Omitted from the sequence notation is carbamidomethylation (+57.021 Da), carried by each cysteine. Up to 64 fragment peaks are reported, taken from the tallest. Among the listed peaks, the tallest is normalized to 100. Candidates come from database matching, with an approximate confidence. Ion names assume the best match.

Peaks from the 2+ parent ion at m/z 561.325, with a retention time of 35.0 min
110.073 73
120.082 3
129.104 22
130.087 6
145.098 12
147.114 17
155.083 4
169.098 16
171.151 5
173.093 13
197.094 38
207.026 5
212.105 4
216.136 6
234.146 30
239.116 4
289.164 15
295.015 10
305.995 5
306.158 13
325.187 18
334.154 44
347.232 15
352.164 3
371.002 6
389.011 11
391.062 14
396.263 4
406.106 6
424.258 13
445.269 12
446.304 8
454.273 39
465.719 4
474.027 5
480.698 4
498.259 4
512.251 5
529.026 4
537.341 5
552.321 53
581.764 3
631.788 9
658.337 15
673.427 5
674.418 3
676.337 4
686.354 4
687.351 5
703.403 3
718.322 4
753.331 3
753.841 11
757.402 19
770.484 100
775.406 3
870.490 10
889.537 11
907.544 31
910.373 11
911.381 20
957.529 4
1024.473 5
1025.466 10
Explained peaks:
  147.114 y1
  234.146 y2
  347.232 y3
  446.304 y4
  673.427 y6
  770.484 y7
  907.544 y8
  454.273 y8^2
  352.164 b3
  676.337 b6
  775.406 b7
  129.104 y1-H2O
  130.087 y1-NH3
  216.136 y2-H2O
  889.537 y8-H2O
  445.269 y8-H2O^2
  197.094 b2-H2O
  334.154 b3-H2O
  658.337 b6-H2O
  757.402 b7-H2O
  870.490 b8-H2O
  957.529 b9-H2O
  552.321 parent-H2O^2
  212.105 internal-PN
  306.158 internal-AHP
  325.187 internal-PNL
  424.258 internal-PNLV
  537.341 internal-PNLVL
  110.073 Imm-H
Putative peptide: [Acetyl]-TAHPNLVLSK
Chance of being right: 99%
Molecular formula: C50H84N14O15 | Explained intensity: 71% | Taxon: Homo sapiens | Observed mass: 1120.635 Da | Order taken from the database: T1-A2, N5-L6

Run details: Sample: Homo sapiens. Digested with trypsin. The fragmentation method was HCD.